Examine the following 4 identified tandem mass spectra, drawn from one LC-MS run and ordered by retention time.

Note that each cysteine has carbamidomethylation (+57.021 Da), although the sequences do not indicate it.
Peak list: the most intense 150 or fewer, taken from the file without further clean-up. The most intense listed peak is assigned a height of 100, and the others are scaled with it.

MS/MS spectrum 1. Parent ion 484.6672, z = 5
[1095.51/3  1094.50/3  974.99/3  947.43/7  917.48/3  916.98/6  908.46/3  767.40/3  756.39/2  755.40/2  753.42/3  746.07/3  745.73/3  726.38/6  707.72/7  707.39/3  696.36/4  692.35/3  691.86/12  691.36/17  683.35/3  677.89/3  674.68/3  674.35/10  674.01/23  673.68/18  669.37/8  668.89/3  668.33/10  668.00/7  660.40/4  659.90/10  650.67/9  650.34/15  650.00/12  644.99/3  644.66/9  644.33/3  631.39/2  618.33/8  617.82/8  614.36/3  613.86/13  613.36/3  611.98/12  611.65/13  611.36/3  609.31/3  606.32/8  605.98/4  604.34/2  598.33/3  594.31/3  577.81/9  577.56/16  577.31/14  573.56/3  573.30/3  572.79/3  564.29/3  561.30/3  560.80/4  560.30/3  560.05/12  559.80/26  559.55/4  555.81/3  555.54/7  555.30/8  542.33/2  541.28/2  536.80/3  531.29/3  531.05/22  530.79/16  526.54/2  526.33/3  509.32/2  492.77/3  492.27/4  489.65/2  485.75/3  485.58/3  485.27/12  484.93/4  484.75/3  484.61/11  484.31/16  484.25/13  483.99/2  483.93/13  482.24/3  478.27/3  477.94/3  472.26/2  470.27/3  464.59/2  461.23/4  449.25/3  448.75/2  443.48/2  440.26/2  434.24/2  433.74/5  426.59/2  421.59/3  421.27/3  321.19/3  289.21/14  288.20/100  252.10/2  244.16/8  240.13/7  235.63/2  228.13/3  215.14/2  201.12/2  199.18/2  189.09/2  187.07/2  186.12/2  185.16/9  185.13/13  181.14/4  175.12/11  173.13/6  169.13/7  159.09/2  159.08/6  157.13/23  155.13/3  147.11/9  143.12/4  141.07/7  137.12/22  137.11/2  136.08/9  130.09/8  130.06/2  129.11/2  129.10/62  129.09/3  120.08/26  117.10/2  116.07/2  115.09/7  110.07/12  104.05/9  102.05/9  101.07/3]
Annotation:
y1 175.12
y2 288.20
y7²⁺ 448.75
y8²⁺ 492.27
y10²⁺ 617.82
y11²⁺ 691.36
y11³⁺ 461.23
y12²⁺ 755.40
y16³⁺ 669.37
y18³⁺ 707.39
y19³⁺ 745.73
b2 185.13
b16³⁺ 606.32
y10-NH3²⁺ 609.31
y15-NH3²⁺ 916.98
a2 157.13
imm Q 101.07
imm H 110.07
imm F 120.08
imm R 129.11
y2+i 289.21
y8²⁺+i 492.77
y11²⁺+i 691.86
y15-NH3²⁺+i 917.48
Sequence: LADGGRLVQKFNHSHRISDIR, 99%
Calculated mass: 2418.2993 Da; Matched intensity: 27%

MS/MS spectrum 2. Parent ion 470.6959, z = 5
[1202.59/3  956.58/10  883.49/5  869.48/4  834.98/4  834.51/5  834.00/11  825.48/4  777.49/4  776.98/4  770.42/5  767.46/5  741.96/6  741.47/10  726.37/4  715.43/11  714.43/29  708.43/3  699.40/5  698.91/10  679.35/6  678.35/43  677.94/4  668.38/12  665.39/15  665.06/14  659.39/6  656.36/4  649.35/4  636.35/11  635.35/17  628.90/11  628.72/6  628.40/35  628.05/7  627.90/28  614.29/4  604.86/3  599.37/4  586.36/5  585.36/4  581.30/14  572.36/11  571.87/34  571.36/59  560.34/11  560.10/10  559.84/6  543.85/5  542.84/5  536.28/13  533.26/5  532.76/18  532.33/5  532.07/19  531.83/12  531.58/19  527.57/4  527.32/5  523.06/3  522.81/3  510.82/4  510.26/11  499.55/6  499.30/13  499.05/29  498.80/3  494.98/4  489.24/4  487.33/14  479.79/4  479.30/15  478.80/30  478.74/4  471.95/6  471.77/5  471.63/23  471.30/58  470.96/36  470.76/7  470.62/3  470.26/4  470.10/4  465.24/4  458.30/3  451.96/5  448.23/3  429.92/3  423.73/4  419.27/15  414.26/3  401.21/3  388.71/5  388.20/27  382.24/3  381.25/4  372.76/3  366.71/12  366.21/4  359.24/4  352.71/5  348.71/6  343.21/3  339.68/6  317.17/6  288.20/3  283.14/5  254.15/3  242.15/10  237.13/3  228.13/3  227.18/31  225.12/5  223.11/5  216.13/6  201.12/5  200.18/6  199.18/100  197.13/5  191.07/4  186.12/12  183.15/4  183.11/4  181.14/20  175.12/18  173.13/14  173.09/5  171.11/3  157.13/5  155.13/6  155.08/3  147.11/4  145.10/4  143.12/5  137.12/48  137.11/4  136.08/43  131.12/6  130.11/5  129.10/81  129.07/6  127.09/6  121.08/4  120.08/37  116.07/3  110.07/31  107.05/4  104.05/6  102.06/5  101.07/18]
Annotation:
y1 175.12
y2 288.20
y3 359.24
y4 487.33
y9 956.58
y9²⁺ 478.80
y10²⁺ 542.84
y11²⁺ 571.36
y11³⁺ 381.25
y12²⁺ 627.90
y13³⁺ 451.96
y15²⁺ 741.47
y16²⁺ 776.98
y17²⁺ 834.00
y19³⁺ 628.05
y21³⁺ 708.43
b2 227.18
b10²⁺ 498.80
y17-NH3²⁺ 825.48
a2 199.18
int(GAV) 228.13
int(SKNA) 401.21
imm Q 101.07
a2+i 200.18
y9²⁺+i 479.30
y11²⁺+i 571.87
y11²⁺+2i 572.36
Sequence: ILLQSKNAGAVIGKGGKNIKALR, 99%
Calculated mass: 2348.4380 Da; Matched intensity: 26%

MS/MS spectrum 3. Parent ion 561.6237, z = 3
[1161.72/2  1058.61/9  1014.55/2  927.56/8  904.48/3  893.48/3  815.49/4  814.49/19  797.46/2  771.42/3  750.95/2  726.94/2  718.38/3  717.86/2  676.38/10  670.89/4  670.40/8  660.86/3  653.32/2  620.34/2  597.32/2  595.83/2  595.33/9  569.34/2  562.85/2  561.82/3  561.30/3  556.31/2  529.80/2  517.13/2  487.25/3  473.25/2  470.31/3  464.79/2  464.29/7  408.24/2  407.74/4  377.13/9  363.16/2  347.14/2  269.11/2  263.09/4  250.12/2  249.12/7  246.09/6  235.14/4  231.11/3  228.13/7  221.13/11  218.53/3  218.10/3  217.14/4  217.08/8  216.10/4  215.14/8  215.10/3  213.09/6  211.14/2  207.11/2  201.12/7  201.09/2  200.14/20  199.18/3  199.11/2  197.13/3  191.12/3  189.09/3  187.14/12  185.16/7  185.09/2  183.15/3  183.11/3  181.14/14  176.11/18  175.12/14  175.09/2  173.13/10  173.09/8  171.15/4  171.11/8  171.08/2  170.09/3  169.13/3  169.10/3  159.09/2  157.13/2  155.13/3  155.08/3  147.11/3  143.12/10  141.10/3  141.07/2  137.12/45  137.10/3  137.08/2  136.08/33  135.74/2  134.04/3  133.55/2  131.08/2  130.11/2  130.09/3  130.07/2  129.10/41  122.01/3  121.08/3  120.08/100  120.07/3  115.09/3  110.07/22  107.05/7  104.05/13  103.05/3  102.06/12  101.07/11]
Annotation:
y1 175.12
y8 814.49
y8²⁺ 407.74
y9 927.56
y9²⁺ 464.29
y10 1058.61
y10²⁺ 529.80
y11²⁺ 595.33
y13²⁺ 717.86
b2 249.12
b3 363.16
y8-NH3 797.46
b2-H2O 231.11
a2 221.13
int(IGG) 228.13
int(TNM) 347.14
int(NMM) 377.13
imm M 104.05
imm F 120.08
imm F+i 121.08
b2+i 250.12
y8²⁺+i 408.24
y9²⁺+i 464.79
y8+i 815.49
Sequence: FTNMMMIGGNKVLAR, 99%
Calculated mass: 1681.8466 Da; Matched intensity: 32%

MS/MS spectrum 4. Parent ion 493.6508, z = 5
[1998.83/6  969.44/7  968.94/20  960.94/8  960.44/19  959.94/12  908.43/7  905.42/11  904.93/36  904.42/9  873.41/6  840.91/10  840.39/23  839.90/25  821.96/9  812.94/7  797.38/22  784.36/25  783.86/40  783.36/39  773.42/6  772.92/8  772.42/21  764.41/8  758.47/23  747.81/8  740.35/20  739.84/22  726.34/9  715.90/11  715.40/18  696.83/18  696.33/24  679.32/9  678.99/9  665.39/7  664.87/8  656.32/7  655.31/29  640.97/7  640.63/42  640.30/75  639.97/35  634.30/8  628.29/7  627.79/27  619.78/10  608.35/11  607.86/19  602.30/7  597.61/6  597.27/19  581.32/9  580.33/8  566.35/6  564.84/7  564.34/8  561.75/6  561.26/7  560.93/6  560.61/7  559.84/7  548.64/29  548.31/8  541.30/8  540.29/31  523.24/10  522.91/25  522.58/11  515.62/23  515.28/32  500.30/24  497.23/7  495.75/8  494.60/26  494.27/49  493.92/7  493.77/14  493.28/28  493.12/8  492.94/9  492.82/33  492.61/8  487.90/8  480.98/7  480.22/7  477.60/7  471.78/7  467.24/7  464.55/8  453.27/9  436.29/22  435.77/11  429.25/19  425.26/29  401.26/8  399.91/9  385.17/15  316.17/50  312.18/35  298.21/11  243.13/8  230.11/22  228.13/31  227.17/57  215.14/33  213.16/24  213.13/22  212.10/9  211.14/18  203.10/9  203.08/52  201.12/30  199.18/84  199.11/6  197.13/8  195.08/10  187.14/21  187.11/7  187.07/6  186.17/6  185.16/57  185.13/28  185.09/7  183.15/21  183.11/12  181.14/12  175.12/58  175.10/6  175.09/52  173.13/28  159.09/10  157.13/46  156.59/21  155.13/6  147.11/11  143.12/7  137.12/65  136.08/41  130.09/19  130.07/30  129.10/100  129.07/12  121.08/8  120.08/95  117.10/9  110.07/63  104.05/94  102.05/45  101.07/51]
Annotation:
y1 175.12
y2 312.18
y2²⁺ 156.59
y3 425.26
y3²⁺ 213.13
y4 540.29
y5 655.31
y6 726.34
y7 797.38
y10²⁺ 627.79
y11²⁺ 696.33
y11³⁺ 464.55
y12²⁺ 739.84
y13²⁺ 783.36
y13³⁺ 522.58
y14²⁺ 839.90
y15²⁺ 904.42
y17³⁺ 678.99
y20⁵⁺ 467.24
b2 203.08
b3 316.17
b4 429.25
y16-NH3²⁺ 959.94
a2 175.09
a4 401.26
int(ALL) 298.21
imm Q 101.07
imm E 102.05
imm M 104.05
imm H 110.07
imm W 159.09
y13³⁺+i 522.91
y13³⁺+2i 523.24
y10²⁺+i 628.29
y5+i 656.32
y17³⁺+i 679.32
y11²⁺+i 696.83
y12²⁺+i 740.35
y13²⁺+i 783.86
y13²⁺+2i 784.36
y15²⁺+i 904.93
y15²⁺+2i 905.42
y16-NH3²⁺+i 960.44
y16-NH3²⁺+2i 960.94
Sequence: MALLVQELSSHRWDAADDIHR selected as M+1, 90%
Calculated mass: 2462.2125 Da; Matched intensity: 37%

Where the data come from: The sample under study is from Homo sapiens. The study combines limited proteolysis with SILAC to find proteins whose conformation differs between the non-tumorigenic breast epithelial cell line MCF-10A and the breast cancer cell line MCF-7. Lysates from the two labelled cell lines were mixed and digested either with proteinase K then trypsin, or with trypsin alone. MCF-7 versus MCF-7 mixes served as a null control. Sample conditions: material: cell lysate; method: SILAC, Q Exactive; silac pair: MCF-10A vs MCF-7. The protease used was trypsin. How were the ions fragmented? By HCD.